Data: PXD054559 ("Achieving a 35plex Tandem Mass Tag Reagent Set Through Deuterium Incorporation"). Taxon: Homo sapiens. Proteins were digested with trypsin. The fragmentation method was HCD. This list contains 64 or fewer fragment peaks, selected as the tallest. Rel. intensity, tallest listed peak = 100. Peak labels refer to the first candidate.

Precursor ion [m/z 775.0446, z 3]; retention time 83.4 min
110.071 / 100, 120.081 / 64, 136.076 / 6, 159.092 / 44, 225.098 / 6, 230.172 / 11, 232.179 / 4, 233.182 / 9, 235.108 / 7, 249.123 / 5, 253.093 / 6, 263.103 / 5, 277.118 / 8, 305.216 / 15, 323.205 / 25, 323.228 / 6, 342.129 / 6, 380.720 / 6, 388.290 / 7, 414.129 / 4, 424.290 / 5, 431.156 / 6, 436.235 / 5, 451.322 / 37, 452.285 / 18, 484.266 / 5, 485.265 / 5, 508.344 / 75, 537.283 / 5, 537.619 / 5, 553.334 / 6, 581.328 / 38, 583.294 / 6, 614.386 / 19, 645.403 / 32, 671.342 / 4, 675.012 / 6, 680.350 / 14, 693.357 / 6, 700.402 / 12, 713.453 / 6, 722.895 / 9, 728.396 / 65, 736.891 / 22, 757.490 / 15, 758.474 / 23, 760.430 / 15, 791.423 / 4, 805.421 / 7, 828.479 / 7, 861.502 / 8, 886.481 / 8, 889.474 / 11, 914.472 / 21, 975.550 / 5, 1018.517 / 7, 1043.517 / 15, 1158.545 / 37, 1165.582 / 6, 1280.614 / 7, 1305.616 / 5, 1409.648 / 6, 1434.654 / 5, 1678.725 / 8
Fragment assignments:
451.322,y1 +K(tmtpro)
508.344,y2 +G
645.403,y3 +H
323.205,y3++
760.430,y4 +D
380.720,y4++
889.474,y5 +E
1018.517,y6 +E
1165.582,y7 +F
583.294,y7++
1280.614,y8 +D
1409.648,y9 +E
452.285,b1 +(tmtpro)-F
581.328,b2 +E
728.396,b3 +F
914.472,b4 +W
1043.517,b5 +E
1158.545,b6 +D
1305.616,b7 +F
1434.654,b8 +E
1678.725,b10 +ED
436.235,y5-H2O++
424.290,a1
553.334,a2
700.402,a3
886.481,a4
225.098,int(DH-CO)
235.108,int(DF-CO)
249.123,int(EF-CO)
253.093,int(DH)
263.103,int(DF)
277.118,int(EF)
431.156,int(WED)
110.071,immonium H
120.081,immonium F
159.092,immonium W
305.216,whole tag
Leading candidate: (tmtpro)-FEFWEDFEEDHGK(tmtpro) [0.99]
Modifications: a TMTpro tag on the N-terminus and a TMTpro tag on K13; Error: +1.3 ppm; Intensity explained: 77%; From protein: Chromodomain-helicase-DNA-binding protein 2 (CHD2, O14647); Position in protein: 668-680; Observed mass: 2322.112 Da; Order not fixed by the main ion series: none